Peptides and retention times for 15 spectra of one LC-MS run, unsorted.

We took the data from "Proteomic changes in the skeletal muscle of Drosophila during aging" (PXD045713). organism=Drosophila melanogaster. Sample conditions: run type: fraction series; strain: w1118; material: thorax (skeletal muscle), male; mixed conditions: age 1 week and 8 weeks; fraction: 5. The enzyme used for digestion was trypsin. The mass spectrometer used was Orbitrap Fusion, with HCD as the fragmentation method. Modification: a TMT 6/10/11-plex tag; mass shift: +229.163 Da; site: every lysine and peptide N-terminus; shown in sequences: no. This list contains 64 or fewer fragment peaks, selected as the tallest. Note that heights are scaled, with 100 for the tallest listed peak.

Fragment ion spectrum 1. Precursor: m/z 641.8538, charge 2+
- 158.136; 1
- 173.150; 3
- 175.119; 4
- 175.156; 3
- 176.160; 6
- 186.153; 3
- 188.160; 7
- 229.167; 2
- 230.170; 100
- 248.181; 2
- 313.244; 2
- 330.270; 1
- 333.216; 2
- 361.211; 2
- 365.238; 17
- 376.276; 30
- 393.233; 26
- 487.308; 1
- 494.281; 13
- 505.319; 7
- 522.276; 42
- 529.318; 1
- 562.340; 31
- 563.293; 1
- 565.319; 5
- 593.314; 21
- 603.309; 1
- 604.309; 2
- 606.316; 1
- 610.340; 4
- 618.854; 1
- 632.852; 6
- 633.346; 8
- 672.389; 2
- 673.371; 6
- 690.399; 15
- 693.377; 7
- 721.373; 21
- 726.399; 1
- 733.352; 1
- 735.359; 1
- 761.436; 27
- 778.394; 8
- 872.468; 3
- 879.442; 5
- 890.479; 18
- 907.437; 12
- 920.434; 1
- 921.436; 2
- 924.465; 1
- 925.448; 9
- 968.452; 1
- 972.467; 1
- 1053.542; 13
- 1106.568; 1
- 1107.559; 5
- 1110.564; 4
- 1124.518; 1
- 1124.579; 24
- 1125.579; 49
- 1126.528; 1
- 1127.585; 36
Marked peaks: 230.170: intact tag; 365.238: a1; 376.276: y1; 393.233: b1; 487.308: y2-H2O; 494.281: a2; 505.319: y2; 522.276: b2; 562.340: y3; 565.319: a3; 593.314: b3; 632.852: precursor-H2O^2+; 633.346: precursor-NH3^2+; 672.389: y4-H2O; 673.371: y4-NH3; 690.399: y4; 693.377: a4; 721.373: b4; 761.436: y5; 778.394: b5; 872.468: y6-H2O; 879.442: a6; 890.479: y6; 907.437: b6
Rank 1: YEAQGEK - 99%
Elution time: 29.5 minutes

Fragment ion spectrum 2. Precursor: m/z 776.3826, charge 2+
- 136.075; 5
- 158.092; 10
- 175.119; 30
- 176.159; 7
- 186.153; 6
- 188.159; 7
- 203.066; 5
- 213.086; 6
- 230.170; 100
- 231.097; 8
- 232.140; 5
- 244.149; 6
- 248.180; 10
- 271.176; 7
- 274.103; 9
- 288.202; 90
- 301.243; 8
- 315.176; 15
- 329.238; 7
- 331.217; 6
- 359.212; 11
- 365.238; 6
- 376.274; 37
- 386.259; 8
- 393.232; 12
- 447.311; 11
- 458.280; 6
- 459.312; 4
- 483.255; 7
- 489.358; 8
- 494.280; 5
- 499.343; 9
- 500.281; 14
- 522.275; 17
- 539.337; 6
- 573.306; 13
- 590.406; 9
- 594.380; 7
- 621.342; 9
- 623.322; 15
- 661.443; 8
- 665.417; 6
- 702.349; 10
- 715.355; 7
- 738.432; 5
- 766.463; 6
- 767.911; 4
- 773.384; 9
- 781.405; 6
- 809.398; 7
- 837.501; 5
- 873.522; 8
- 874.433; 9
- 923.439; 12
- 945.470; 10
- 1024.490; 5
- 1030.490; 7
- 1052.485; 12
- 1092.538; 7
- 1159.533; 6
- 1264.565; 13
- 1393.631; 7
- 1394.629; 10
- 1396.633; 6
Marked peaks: 136.075: imm(Y); 158.092: y1-NH3; 175.119: y1; 230.170: intact tag; 271.176: y2-NH3; 288.202: y2; 365.238: a1; 393.232: b1; 483.255: y4-NH3; 494.280: a2; 500.281: y4; 522.275: b2; 623.322: b3; 781.405: a4; 809.398: b4; 923.439: b5; 1024.490: a6; 1030.490: y8; 1052.485: b6; 1159.533: y9; 1264.565: b8
Rank 1: YETWNEPDLR - 99%
Elution time: 54.3 minutes

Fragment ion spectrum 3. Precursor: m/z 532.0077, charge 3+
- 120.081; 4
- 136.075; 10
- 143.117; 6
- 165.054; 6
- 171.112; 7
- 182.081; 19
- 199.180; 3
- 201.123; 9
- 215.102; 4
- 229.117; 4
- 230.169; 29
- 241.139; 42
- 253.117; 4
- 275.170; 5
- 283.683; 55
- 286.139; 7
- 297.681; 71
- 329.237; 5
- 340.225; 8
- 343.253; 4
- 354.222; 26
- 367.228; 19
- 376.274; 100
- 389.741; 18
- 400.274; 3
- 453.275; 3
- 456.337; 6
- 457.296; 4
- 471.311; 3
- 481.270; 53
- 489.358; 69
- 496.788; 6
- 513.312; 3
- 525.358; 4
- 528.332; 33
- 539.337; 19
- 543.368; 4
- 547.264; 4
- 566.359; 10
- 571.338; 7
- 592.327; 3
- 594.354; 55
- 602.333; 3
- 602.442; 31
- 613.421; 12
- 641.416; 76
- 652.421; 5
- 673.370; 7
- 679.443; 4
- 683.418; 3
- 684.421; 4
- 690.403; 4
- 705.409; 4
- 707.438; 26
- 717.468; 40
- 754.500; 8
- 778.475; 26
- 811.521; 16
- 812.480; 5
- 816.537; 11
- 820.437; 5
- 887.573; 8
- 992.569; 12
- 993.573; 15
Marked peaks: 143.117: internal-AV-CO; 171.112: internal-AV; 201.123: internal-DL-CO; 215.102: internal-VD; 229.117: internal-DL; 230.169: intact tag; 241.139: b2^2+; 286.139: internal-AVD; 297.681: b3^2+; 354.222: b4^2+; 367.228: b1; 376.274: y1; 389.741: b5^2+; 453.275: a2; 481.270: b2; 489.358: y2; 496.788: b7^2+; 566.359: a3; 594.354: b3; 602.442: y3; 679.443: a4; 707.438: b4; 717.468: y4; 778.475: b5; 816.537: y5; 887.573: y6; 992.569: b7; 993.573: b7 isotope
Rank 1: HNLLAVDLIK - 99%
Elution time: 89.9 minutes

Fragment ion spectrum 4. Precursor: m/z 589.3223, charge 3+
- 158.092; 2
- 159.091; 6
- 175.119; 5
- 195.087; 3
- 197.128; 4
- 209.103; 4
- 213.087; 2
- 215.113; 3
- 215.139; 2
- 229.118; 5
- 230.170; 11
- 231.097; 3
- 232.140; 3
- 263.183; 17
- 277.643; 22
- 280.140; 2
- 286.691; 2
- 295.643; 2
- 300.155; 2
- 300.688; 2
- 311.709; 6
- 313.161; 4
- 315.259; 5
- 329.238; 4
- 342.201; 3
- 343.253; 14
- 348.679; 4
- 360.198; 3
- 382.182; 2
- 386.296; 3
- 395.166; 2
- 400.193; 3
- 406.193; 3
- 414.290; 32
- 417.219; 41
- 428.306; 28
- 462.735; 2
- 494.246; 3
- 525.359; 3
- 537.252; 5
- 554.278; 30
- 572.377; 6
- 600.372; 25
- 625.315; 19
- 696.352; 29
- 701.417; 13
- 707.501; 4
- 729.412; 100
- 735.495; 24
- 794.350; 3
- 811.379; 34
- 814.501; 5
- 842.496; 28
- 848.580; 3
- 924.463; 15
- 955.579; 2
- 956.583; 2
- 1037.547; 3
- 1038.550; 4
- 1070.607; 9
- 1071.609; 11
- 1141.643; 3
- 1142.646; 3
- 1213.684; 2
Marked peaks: 158.092: y1-NH3; 159.091: imm(W); 175.119: y1; 195.087: internal-HG; 209.103: internal-AH; 215.113: y2-NH3; 229.118: internal-LD; 230.170: intact tag; 232.140: y2; 277.643: y5^2+; 280.140: internal-AAH; 300.155: internal-LDA; 313.161: y6^2+; 315.259: a1; 342.201: internal-ILD; 343.253: b1; 348.679: y7^2+; 360.198: y3; 386.296: a2; 395.166: internal-DAAH; 400.193: y4-NH3; 406.193: y8^2+; 414.290: b2; 417.219: y4; 462.735: y9^2+; 537.252: y5-NH3; 554.278: y5; 572.377: a3; 600.372: b3; 625.315: y6; 696.352: y7; 701.417: a4; 729.412: b4; 794.350: y8-NH3; 811.379: y8; 814.501: a5; 842.496: b5; 924.463: y9; 955.579: b6; 956.583: b6 isotope; 1037.547: y10; 1038.550: y10 isotope; 1070.607: b7; 1071.609: b7 isotope; 1141.643: b8; 1142.646: b8 isotope
Rank 1: LAWEILDAAHGQGR - 99%
Elution time: 95.2 minutes

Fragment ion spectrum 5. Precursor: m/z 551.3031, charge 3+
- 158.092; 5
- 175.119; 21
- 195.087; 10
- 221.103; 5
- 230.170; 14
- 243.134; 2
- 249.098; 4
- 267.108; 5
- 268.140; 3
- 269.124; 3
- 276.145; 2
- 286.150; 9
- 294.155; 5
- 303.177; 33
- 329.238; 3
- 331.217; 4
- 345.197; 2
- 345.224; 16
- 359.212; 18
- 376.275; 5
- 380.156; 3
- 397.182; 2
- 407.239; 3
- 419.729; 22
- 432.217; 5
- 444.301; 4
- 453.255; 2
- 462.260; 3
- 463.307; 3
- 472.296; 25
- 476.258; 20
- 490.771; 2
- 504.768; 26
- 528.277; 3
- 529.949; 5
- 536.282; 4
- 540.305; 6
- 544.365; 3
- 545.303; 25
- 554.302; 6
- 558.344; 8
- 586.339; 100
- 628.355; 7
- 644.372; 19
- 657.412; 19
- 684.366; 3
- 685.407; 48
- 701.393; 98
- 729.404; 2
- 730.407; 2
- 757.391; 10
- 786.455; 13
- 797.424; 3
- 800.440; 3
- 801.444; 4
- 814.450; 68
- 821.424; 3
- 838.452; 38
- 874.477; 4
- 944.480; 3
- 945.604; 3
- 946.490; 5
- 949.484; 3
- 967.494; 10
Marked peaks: 158.092: y1-NH3; 175.119: y1; 195.087: internal-HG; 230.170: intact tag; 243.134: internal-LE; 249.098: internal-EH-H2O; 267.108: internal-EH; 286.150: y2-NH3; 294.155: internal-HGV; 303.177: y2; 331.217: a1; 359.212: b1; 407.239: internal-HGVL; 419.729: y7^2+; 432.217: y3; 444.301: a2; 472.296: b2; 476.258: b6^2+; 504.768: b7^2+; 528.277: y4-NH3; 545.303: y4; 554.302: b8^2+; 558.344: a3; 586.339: b3; 644.372: y5; 657.412: a4; 684.366: y6-NH3; 685.407: b4; 701.393: y6; 786.455: a5; 797.424: b5-NH3; 814.450: b5; 821.424: y7-NH3; 838.452: y7; 949.484: y8-H2O; 967.494: y8
Rank 1: ELNVEHGVLEQR - 99%
Elution time: 43.0 minutes

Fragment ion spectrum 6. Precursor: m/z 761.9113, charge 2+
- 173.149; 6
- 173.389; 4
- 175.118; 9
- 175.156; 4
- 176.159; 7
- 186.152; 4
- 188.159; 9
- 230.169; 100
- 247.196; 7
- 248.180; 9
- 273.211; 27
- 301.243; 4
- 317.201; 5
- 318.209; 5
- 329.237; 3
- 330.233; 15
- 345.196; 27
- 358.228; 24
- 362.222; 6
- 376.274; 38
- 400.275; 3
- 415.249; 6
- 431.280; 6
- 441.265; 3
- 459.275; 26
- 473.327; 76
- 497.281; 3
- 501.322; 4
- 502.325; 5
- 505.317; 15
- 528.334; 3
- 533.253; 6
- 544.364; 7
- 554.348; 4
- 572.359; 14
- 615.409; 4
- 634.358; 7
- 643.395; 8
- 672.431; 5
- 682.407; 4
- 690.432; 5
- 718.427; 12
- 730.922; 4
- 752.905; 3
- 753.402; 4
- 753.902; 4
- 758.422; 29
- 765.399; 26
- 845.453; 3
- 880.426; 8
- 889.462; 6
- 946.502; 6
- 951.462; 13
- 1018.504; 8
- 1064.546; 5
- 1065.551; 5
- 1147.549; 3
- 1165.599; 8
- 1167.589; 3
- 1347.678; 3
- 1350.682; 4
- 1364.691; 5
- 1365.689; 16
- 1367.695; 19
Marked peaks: 230.169: intact tag; 330.233: a1; 358.228: b1; 376.274: y1; 431.280: a2; 441.265: b2-H2O; 459.275: b2; 505.317: y2; 544.364: a3; 554.348: b3-H2O; 572.359: b3; 634.358: y3; 643.395: b4; 752.905: precursor-H2O^2+; 753.402: precursor-NH3^2+; 753.902: precursor-NH3^2+ isotope; 758.422: b5; 765.399: y4; 880.426: y5; 889.462: b6; 951.462: y6; 1018.504: b7; 1064.546: y7; 1065.551: y7 isotope; 1147.549: b8; 1165.599: y8
Rank 1: QTIADMEEK - 99%
Elution time: 46.6 minutes

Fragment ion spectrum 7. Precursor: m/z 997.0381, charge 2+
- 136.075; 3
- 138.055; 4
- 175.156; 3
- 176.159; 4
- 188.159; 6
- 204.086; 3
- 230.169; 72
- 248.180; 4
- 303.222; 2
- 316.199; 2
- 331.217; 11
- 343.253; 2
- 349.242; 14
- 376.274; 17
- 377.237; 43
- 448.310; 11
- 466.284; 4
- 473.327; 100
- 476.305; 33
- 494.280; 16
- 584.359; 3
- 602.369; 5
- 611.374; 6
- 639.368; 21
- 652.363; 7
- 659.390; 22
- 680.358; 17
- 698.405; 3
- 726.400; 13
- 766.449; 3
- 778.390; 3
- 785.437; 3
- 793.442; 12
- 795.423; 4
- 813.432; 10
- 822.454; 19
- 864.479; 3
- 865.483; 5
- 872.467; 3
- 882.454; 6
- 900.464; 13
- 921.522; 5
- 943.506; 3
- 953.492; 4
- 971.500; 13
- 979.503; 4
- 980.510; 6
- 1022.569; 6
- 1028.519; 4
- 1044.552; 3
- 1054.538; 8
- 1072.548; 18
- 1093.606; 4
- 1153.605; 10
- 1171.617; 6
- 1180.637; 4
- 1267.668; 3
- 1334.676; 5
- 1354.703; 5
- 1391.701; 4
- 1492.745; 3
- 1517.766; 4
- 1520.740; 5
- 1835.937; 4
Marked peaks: 136.075: imm(Y); 230.169: intact tag; 349.242: a1; 376.274: y1; 377.237: b1; 448.310: a2; 473.327: y2; 476.305: b2; 584.359: y3-H2O; 602.369: y3; 611.374: a3; 639.368: b3; 659.390: y4; 698.405: a4; 726.400: b4; 785.437: a5; 795.423: b5-H2O; 813.432: b5; 822.454: y5; 872.467: a6; 882.454: b6-H2O; 900.464: b6; 921.522: y6; 943.506: a7; 953.492: b7-H2O; 971.500: b7; 1022.569: y7; 1044.552: a8; 1054.538: b8-H2O; 1072.548: b8; 1093.606: y8; 1153.605: b9-H2O; 1171.617: b9; 1180.637: y9; 1267.668: y10; 1334.676: b10; 1354.703: y11; 1391.701: b11; 1492.745: a12; 1517.766: y12; 1520.740: b12
Rank 1: FVYSSSATVYGEPK - 99%
Elution time: 72.2 minutes

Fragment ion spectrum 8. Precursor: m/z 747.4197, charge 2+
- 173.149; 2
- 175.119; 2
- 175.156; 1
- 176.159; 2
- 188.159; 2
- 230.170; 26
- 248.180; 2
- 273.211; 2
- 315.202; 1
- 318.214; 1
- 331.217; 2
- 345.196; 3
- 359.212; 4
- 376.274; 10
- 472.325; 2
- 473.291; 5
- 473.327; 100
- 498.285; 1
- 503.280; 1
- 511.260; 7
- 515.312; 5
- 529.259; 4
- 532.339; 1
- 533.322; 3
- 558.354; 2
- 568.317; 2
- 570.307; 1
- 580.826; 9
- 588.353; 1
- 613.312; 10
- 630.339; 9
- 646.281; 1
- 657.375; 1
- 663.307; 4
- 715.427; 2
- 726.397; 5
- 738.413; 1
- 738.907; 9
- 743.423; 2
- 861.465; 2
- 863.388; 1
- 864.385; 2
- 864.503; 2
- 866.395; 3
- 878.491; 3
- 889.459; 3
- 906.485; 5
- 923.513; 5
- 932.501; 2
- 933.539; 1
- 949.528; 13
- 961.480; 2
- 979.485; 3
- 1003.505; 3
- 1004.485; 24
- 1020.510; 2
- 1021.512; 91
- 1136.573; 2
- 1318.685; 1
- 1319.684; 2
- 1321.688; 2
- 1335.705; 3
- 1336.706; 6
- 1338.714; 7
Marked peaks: 230.170: intact tag; 331.217: a1; 359.212: b1; 376.274: y1; 473.327: y2; 498.285: b2-NH3; 511.260: b6^2+; 515.312: b2; 568.317: y7^2+; 588.353: y3; 613.312: b3-NH3; 630.339: b3; 715.427: a4; 726.397: b4-NH3; 738.413: precursor-H2O^2+; 738.907: precursor-NH3^2+; 743.423: b4; 864.503: y5; 878.491: a5; 889.459: b5-NH3; 906.485: b5; 1003.505: b6-H2O; 1004.485: b6-NH3; 1021.512: b6
Rank 1: ERDLYDPK - 99%
Elution time: 33.3 minutes

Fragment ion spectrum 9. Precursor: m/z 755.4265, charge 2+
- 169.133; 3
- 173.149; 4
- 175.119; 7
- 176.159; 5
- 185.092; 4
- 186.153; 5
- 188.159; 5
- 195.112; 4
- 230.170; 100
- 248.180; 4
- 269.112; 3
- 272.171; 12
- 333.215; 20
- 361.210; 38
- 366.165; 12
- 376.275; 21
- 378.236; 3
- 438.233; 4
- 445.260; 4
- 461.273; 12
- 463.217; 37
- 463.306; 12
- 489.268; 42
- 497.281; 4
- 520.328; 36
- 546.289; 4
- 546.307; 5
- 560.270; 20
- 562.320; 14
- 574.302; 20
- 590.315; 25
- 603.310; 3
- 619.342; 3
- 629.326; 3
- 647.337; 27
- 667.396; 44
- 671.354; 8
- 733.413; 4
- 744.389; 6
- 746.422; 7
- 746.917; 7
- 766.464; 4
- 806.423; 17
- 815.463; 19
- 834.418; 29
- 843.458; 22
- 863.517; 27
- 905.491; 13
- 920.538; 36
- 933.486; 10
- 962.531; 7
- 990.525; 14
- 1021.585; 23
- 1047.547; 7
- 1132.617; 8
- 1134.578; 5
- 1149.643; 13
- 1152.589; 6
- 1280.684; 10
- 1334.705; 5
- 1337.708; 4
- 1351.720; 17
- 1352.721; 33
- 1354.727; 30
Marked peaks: 230.170: intact tag; 333.215: a1; 361.210: b1; 376.275: y1; 461.273: a2; 463.306: y2; 489.268: b2; 520.328: y3; 562.320: a3; 590.315: b3; 619.342: a4; 629.326: b4-H2O; 647.337: b4; 667.396: y4; 744.389: b5; 746.422: precursor-H2O^2+; 746.917: precursor-NH3^2+; 766.464: y5; 815.463: a6; 843.458: b6; 863.517: y6; 920.538: y7; 962.531: a7; 990.525: b7; 1021.585: y8; 1047.547: b8; 1132.617: y9-NH3; 1134.578: b9; 1149.643: y9
Rank 1: MQTGPVFGSK - 99%
Elution time: 58.6 minutes

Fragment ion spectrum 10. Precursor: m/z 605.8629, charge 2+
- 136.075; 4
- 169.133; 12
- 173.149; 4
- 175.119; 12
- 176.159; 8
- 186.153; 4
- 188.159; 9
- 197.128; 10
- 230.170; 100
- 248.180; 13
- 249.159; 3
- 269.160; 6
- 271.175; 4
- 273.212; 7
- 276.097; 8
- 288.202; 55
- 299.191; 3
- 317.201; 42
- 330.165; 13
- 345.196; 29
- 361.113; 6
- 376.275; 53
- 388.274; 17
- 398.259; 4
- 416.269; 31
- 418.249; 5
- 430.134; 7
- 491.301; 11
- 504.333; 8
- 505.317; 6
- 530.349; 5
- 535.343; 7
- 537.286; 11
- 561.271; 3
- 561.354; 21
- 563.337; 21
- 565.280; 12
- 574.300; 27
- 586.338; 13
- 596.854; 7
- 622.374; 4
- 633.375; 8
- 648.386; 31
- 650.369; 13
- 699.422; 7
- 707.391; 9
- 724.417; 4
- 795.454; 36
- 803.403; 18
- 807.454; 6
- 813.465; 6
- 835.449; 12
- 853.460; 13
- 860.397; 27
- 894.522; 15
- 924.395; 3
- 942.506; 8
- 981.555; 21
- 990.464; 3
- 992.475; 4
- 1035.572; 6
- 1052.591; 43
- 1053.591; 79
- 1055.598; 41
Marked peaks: 230.170: intact tag; 317.201: b1; 376.275: y1; 388.274: a2; 398.259: b2-H2O; 416.269: b2; 504.333: y2; 535.343: a3; 561.354: y3; 563.337: b3; 596.854: precursor-H2O^2+; 622.374: a4; 648.386: y4; 650.369: b4; 707.391: b5; 795.454: y5; 807.454: a6; 835.449: b6; 894.522: y6
Rank 1: SVFSGQK - 99%
Elution time: 40.7 minutes

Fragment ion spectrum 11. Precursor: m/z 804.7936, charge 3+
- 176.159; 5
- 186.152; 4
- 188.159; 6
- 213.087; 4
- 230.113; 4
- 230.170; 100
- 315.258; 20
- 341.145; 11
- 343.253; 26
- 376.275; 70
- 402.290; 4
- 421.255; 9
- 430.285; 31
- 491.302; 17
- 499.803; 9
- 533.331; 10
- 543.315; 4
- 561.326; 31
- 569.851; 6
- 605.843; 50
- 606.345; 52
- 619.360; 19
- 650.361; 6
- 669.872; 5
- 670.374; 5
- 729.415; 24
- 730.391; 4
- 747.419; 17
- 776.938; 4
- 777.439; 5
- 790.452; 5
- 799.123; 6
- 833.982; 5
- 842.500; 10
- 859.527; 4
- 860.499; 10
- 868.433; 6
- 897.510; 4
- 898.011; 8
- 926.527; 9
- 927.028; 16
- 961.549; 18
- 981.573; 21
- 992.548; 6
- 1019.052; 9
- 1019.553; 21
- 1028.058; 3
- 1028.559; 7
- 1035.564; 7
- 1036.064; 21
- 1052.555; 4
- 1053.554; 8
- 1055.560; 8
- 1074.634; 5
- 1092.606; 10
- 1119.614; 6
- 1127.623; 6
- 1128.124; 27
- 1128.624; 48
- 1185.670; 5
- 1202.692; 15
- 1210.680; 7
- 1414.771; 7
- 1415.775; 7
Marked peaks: 213.087: internal-PD; 230.170: intact tag; 315.258: a1; 341.145: internal-PDQ; 343.253: b1; 376.275: y1; 402.290: a2; 430.285: b2; 491.302: y2; 499.803: b7^2+; 533.331: a3; 543.315: b3-H2O; 561.326: b3; 605.843: b9^2+; 606.345: b9^2+ isotope; 619.360: y3; 650.361: y9-H2O^2+; 669.872: b10^2+; 670.374: b10^2+ isotope; 729.415: b5; 730.391: y4-NH3; 747.419: y4; 776.938: b12^2+; 777.439: b12^2+ isotope; 799.123: precursor-NH3^3+; 842.500: b6; 860.499: y5; 897.510: b14^2+; 898.011: b14^2+ isotope; 926.527: y14^2+; 927.028: y14^2+ isotope; 961.549: y6; 981.573: b7-NH3; 1019.052: b16^2+; 1019.553: b16^2+ isotope; 1035.564: y16^2+; 1074.634: y7; 1185.670: y8-NH3; 1202.692: y8; 1210.680: b9; 1414.771: y10; 1415.775: y10 isotope
Rank 1: LSMPALRPDQITLQQDK - 99%
Elution time: 92.4 minutes

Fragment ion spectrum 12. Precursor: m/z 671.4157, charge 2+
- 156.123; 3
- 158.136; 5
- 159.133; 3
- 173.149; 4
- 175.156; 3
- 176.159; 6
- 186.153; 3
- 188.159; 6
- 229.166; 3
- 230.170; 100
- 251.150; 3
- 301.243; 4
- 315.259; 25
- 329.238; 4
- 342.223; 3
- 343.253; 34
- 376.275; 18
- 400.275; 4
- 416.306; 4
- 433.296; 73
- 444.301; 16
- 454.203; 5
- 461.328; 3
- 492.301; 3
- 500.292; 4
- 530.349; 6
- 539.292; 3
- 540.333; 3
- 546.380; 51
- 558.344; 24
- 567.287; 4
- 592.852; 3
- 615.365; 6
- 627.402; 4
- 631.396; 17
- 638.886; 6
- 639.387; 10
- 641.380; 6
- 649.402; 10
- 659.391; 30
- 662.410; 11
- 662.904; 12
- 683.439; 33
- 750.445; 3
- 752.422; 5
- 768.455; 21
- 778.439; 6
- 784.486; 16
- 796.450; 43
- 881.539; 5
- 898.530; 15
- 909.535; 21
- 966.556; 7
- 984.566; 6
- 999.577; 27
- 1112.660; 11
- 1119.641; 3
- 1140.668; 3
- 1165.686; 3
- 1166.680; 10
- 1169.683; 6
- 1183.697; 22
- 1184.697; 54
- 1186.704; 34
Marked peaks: 230.170: intact tag; 251.150: internal-HL; 315.259: a1; 342.223: y4^2+; 343.253: b1; 376.275: y1; 416.306: a2; 433.296: y2; 444.301: b2; 454.203: internal-TNTH; 500.292: y7^2+; 530.349: a3; 540.333: b3-H2O; 546.380: y3; 558.344: b3; 631.396: a4; 641.380: b4-H2O; 659.391: b4; 662.410: precursor-H2O^2+; 662.904: precursor-NH3^2+; 683.439: y4; 768.455: a5; 778.439: b5-H2O; 784.486: y5; 796.450: b5; 881.539: a6; 898.530: y6; 909.535: b6; 966.556: b7; 999.577: y7
Rank 1: LTNTHLGK - 99%
Elution time: 37.5 minutes

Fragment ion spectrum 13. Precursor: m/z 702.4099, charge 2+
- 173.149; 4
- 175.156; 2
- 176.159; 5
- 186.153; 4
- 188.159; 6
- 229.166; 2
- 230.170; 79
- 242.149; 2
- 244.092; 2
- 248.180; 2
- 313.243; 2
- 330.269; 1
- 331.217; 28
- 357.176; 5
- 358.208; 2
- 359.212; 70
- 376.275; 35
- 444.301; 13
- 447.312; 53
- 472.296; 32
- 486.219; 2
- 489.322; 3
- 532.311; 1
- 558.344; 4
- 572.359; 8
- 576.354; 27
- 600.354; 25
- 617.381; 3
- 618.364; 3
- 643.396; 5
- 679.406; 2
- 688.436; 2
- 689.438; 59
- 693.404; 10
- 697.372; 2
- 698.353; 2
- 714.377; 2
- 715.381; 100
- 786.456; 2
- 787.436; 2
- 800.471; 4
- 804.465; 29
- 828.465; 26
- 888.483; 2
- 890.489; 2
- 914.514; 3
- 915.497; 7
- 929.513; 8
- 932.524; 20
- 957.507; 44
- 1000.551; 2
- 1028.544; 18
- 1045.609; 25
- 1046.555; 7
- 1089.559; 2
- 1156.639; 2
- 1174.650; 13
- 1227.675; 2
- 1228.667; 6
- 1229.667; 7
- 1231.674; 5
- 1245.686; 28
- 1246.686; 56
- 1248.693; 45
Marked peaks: 230.170: intact tag; 242.149: internal-LQ; 244.092: internal-QD; 331.217: a1; 357.176: internal-LQD; 359.212: b1; 376.275: y1; 444.301: a2; 447.312: y2; 472.296: b2; 486.219: internal-QDLE; 558.344: y3-H2O; 572.359: a3; 576.354: y3; 600.354: b3; 689.438: y4; 693.404: precursor-H2O^2+; 697.372: b4-H2O; 698.353: b4-NH3; 715.381: b4; 786.456: y5-H2O; 787.436: y5-NH3; 800.471: a5; 804.465: y5; 828.465: b5; 914.514: y6-H2O; 915.497: y6-NH3; 929.513: a6; 932.524: y6; 957.507: b6; 1000.551: a7; 1028.544: b7; 1045.609: y7
Rank 1: ELQDLEAK - 99%
Elution time: 54.3 minutes

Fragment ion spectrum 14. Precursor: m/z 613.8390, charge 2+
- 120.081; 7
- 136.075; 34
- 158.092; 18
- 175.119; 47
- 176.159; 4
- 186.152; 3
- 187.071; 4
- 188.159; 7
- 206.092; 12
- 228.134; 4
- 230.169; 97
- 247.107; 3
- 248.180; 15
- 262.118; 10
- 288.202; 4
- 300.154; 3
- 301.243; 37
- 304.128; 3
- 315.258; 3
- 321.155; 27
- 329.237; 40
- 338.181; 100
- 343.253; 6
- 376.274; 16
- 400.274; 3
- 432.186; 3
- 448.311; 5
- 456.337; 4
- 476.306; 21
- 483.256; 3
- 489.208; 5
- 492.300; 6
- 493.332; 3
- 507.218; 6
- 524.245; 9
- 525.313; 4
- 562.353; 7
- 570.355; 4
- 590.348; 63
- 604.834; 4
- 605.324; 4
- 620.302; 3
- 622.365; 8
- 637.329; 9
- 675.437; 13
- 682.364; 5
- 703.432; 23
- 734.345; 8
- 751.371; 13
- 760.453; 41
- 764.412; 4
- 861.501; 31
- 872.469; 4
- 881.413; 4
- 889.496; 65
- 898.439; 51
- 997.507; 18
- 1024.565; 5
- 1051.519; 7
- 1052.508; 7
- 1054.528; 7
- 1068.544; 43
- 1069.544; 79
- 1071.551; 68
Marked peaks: 120.081: imm(F); 136.075: imm(Y); 158.092: y1-NH3; 175.119: y1; 187.071: internal-GE; 228.134: internal-NL; 230.169: intact tag; 262.118: internal-FN; 300.154: internal-LGE; 301.243: a1; 321.155: y2-NH3; 329.237: b1; 338.181: y2; 448.311: a2; 476.306: b2; 507.218: y4-NH3; 524.245: y4; 562.353: a3; 590.348: b3; 604.834: precursor-H2O^2+; 605.324: precursor-NH3^2+; 620.302: y5-NH3; 637.329: y5; 675.437: a4; 703.432: b4; 734.345: y6-NH3; 751.371: y6; 760.453: b5; 861.501: a6; 872.469: b6-NH3; 881.413: y7-NH3; 889.496: b6; 898.439: y7
Rank 1: VFNLGEYR - 99%
Elution time: 72.0 minutes

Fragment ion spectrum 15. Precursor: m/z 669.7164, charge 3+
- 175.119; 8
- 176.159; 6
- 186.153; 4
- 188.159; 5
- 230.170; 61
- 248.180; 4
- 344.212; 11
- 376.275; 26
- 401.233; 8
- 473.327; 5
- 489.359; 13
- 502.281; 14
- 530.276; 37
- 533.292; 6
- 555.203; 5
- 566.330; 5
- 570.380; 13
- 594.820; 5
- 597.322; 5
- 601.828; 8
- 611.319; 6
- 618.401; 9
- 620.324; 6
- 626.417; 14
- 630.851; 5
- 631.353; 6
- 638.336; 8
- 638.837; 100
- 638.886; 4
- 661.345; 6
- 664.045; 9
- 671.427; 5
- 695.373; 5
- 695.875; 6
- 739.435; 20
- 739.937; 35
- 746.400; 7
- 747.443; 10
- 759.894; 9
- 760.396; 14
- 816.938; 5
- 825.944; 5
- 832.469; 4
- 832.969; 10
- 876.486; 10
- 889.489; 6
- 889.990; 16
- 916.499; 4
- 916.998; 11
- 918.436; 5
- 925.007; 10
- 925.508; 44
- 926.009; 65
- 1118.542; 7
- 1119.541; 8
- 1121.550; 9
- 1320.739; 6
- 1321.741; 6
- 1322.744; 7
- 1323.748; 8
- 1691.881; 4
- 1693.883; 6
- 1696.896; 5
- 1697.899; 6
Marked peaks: 230.170: intact tag; 344.212: b1; 376.275: y1; 401.233: b2; 489.359: y2; 502.281: a3; 530.276: b3; 566.330: b6^2+; 618.401: y3; 630.851: b7^2+; 631.353: b7^2+ isotope; 664.045: precursor-NH3^3+; 695.373: b8^2+; 695.875: b8^2+ isotope; 739.435: y8^2+; 739.937: y8^2+ isotope; 747.443: y4; 759.894: b9^2+; 760.396: b9^2+ isotope; 832.469: y10^2+; 876.486: y5
Rank 1: NGEPFKEEELK - 99%
Elution time: 50.9 minutes